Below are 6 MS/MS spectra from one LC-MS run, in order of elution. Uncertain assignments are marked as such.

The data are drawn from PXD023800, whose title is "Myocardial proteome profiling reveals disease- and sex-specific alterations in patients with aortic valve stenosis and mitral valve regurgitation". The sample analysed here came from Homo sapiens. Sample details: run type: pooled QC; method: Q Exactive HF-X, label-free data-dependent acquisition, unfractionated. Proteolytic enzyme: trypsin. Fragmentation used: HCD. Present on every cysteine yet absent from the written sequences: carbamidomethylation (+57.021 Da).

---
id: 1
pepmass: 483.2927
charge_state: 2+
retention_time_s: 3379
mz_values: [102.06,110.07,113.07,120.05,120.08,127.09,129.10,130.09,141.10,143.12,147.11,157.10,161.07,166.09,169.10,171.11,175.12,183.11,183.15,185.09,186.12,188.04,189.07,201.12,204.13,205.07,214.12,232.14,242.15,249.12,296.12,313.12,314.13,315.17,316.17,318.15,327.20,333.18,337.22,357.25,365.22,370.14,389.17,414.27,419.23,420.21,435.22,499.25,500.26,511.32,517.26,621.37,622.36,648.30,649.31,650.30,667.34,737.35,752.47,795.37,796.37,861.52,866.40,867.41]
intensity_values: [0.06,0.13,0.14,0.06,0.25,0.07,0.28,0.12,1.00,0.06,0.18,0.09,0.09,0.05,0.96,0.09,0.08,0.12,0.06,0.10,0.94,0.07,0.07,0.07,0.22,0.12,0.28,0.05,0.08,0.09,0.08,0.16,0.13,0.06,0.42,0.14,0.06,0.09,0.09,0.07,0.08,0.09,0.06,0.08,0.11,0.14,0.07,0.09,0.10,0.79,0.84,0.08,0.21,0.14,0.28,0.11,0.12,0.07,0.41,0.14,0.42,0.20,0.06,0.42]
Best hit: NVIQPGPIK, firm
Calculated monoisotopic mass: 964.5706 Da | Share of listed intensity explained: 28% | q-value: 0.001 | From protein: 2,4-dienoyl-CoA reductase [(3E)-enoyl-CoA-producing], mitochondrial (DECR1, Q16698) | Taxon: Homo sapiens
Matched peaks:
129.10 y1-H2O
130.09 y1-NH3
147.11 y1
186.12 a2
214.12 b2
327.20 b3
357.25 y3
365.22 internal PGPI
414.27 y4
511.32 y5
622.36 y6-NH3
752.47 y7

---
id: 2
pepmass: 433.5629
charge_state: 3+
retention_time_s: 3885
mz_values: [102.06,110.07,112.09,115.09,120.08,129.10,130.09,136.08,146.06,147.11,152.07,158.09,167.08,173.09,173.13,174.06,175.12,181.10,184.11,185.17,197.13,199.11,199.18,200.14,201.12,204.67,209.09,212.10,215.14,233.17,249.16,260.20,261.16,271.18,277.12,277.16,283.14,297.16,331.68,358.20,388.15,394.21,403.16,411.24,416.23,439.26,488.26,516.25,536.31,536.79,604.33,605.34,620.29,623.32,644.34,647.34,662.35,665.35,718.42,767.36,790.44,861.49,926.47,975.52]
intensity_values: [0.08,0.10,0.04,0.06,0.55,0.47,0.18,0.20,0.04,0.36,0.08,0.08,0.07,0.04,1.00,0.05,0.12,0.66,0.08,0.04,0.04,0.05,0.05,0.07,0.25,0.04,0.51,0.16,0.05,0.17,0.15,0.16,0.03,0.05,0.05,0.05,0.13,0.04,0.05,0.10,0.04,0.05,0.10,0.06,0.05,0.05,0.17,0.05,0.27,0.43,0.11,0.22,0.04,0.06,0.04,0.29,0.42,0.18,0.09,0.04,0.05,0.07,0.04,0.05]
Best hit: EPPNAKPDW[+3.9949]LK, good
Calculated monoisotopic mass: 1297.6667 Da | Share of listed intensity explained: 37% | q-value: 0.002 | From protein: NADH dehydrogenase [ubiquinone] 1 subunit C1, mitochondrial (NDUFC1, O43677) | Taxon: Homo sapiens
Matched peaks:
102.06 a1
129.10 y1-H2O
130.09 y1-NH3
147.11 y1
199.11 a2
209.09 b2-H2O
260.20 y2
283.14 internal PNA
331.68 y5^2
358.20 y9^3
403.16 internal PDW[+3.9949]
488.26 y8^2
516.25 internal PDW[+3.9949]L
536.79 y9^2
644.34 y5-H2O
662.35 y5
790.44 y6
861.49 y7
975.52 y8

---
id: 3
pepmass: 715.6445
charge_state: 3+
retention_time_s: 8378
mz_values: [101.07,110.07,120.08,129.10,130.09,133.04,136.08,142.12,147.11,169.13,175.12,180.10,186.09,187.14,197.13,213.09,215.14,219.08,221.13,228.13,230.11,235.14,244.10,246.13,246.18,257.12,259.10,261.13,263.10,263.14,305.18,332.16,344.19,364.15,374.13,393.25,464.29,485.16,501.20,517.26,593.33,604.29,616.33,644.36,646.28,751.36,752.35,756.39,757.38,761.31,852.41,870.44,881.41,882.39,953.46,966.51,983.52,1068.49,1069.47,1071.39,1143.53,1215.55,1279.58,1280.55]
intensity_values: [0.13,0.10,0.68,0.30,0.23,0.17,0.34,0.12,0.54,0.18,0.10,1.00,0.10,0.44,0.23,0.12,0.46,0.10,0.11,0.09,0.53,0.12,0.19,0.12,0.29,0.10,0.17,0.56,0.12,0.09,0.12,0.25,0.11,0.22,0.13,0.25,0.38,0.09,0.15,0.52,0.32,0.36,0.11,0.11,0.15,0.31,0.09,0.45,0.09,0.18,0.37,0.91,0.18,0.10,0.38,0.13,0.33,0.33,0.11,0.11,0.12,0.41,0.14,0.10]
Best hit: LM[+15.9949]AGQEDSN[-17.0265]GCINYEAFVK, fair
Matched peaks:
101.07 Q immonium
120.08 F immonium
129.10 y1-H2O
130.09 y1-NH3
133.04 C(cam) immonium
136.08 Y immonium
147.11 y1
186.09 internal GQ
197.13 y3^2
219.08 internal M[+15.9949]A
228.13 internal IN
246.18 y2
257.12 internal AGQ
261.13 b2
332.16 b3
364.15 internal YEA
393.25 y3
464.29 y4
593.33 y5
646.28 b6
756.39 y6
761.31 b7
870.44 y7
983.52 y8
1279.58 y11-H2O

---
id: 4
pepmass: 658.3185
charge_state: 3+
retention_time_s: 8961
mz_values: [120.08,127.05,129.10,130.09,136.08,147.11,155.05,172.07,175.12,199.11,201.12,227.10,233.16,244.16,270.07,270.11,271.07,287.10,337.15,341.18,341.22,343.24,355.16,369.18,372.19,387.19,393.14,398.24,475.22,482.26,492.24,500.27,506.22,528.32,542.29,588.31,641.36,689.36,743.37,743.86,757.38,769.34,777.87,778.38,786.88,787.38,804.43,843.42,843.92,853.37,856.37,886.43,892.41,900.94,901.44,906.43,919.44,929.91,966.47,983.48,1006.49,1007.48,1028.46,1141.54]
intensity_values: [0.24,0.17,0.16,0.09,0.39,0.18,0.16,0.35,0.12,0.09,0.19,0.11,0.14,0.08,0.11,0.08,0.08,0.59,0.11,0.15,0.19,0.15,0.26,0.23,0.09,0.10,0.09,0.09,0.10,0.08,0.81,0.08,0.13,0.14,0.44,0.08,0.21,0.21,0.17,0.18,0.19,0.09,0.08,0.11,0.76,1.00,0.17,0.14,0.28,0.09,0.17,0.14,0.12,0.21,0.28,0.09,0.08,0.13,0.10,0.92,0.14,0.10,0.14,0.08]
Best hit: ESAVLSWDVPENDGGAPVK selected as M+3, good
Calculated monoisotopic mass: 1968.9429 Da | Share of listed intensity explained: 30% | From protein: Titin (TTN, Q8WZ42) | Taxon: Homo sapiens
Matched peaks:
129.10 y1-H2O
130.09 y1-NH3
147.11 y1
270.11 b3-H2O
287.10 internal NDG
343.24 y3
369.18 b4-H2O
387.19 b4
482.26 b5-H2O
492.24 y10^2
500.27 b5
528.32 y6
757.38 y8
886.43 y9
983.48 y10

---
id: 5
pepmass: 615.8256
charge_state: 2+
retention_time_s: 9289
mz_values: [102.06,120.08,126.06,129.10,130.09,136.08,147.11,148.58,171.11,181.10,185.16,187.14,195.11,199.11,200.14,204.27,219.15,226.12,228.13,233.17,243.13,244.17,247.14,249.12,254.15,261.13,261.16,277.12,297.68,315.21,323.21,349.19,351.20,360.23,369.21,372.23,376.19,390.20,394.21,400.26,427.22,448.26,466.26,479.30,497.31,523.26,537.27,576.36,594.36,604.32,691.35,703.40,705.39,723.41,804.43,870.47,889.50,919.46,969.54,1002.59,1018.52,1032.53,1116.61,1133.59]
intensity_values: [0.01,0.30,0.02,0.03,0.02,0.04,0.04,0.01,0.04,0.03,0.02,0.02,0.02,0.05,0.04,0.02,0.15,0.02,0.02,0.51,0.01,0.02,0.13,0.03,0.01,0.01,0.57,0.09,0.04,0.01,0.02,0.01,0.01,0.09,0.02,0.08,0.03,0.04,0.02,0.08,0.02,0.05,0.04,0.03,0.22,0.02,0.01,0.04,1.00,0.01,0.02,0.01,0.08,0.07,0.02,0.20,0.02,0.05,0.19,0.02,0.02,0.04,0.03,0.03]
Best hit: PTIDLSTMPQK, good
Calculated monoisotopic mass: 1229.6326 Da | Share of listed intensity explained: 10% | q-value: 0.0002 | From protein: Titin (TTN, Q8WZ42) | Taxon: Homo sapiens
Matched peaks:
129.10 y1-H2O
130.09 y1-NH3
147.11 y1
171.11 a2
181.10 b2-H2O
199.11 b2
372.23 y3
427.22 b4
604.32 y5
691.35 y6
804.43 y7
919.46 y8
1032.53 y9
1133.59 y10

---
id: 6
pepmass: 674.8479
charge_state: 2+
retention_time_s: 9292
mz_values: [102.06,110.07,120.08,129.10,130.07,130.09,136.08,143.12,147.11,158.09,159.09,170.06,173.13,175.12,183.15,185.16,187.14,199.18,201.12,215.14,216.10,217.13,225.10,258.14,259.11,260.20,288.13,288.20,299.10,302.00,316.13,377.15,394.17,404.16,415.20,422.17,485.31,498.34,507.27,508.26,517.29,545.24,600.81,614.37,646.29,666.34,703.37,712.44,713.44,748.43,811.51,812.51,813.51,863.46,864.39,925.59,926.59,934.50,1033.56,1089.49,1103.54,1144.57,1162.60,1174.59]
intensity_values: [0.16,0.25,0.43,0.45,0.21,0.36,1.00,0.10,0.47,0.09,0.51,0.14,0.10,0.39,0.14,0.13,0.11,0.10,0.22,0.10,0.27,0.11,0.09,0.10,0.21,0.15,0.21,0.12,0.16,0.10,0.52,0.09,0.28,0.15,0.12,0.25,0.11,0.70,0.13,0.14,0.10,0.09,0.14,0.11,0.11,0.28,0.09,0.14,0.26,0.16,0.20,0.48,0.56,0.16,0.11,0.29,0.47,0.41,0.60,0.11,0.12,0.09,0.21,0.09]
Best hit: WEVADLQPQLK plus a sodium ion in place of a proton (+21.982 Da), site not determined, good
From protein: Cytochrome b-c1 complex subunit 2, mitochondrial (UQCRC2, P22695) | Taxon: Homo sapiens
Matched peaks:
102.06 E immonium
129.10 y1-H2O
130.09 y1-NH3
147.11 y1
159.09 W immonium
260.20 y2
288.13 a2
316.13 b2
415.20 b3
485.31 y4
517.29 y9^2
666.34 precursor-NH3^2
863.46 y7
864.39 b7
934.50 y8
1033.56 y9
1089.49 b9
1162.60 y10